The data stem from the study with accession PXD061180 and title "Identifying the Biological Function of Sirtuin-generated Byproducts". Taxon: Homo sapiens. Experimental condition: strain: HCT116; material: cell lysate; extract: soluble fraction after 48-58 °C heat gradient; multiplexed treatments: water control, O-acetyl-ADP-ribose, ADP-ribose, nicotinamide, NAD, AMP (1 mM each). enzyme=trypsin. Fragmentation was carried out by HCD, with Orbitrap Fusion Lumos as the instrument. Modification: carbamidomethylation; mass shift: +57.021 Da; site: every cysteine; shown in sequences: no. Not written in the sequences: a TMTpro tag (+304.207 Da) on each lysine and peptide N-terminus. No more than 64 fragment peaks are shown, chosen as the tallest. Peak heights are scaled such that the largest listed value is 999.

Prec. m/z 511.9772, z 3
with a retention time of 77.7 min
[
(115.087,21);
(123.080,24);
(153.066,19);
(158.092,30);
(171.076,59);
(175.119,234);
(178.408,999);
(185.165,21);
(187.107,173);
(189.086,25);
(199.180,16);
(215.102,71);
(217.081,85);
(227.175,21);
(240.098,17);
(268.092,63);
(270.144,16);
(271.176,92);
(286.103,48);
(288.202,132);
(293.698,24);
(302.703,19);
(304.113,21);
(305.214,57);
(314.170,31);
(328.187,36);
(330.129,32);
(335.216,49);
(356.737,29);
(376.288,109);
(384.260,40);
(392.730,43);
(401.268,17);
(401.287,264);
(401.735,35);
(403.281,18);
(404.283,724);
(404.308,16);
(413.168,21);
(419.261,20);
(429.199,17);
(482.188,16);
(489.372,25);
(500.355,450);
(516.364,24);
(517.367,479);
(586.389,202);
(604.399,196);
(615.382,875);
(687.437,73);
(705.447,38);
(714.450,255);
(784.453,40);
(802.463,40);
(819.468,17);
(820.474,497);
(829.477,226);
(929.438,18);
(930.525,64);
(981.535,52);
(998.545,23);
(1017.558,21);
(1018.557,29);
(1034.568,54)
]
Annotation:
y1 +R: 175.12
y2 +L: 288.20
y3 +I: 401.29
y4 +V: 500.36
y5 +D: 615.38
y6 +V: 714.45
y7 +D: 829.48
y8 +T: 930.53
y9 +S: 1017.56
b1 +V: 404.28
b2 +L: 517.37
b3 +S: 604.40
b4 +T: 705.45
b5 +D: 820.47
b7 +VD: 1034.57
y1-NH3: 158.09
y2-NH3: 271.18
y3-NH3: 384.26
b3-H2O: 586.39
b4-H2O: 687.44
b5-H2O: 802.46
a1: 376.29
a2: 489.37
internal-ST-H2O: 171.08
internal-DV-CO: 187.11
internal-ST: 189.09
internal-IL-CO: 199.18
internal-DV: 215.10
internal-TD: 217.08
internal-IL: 227.18
internal-STD-H2O: 286.10
internal-STD: 304.11
internal-VDV: 314.17
internal-DVI: 328.19
internal-DVD: 330.13
internal-DVDV: 429.20
cleaved tag: 305.21
Best candidate: VLSTDVDVILR (0.99)
Modified residues: only the fixed ones | Error: -0.1 ppm | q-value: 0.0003 | From protein: Palmitoyl-protein thioesterase ABHD10, mitochondrial (ABHD10, Q9NUJ1) | Precursor neutral mass: 1532.910 Da | Residues the ladder does not order: none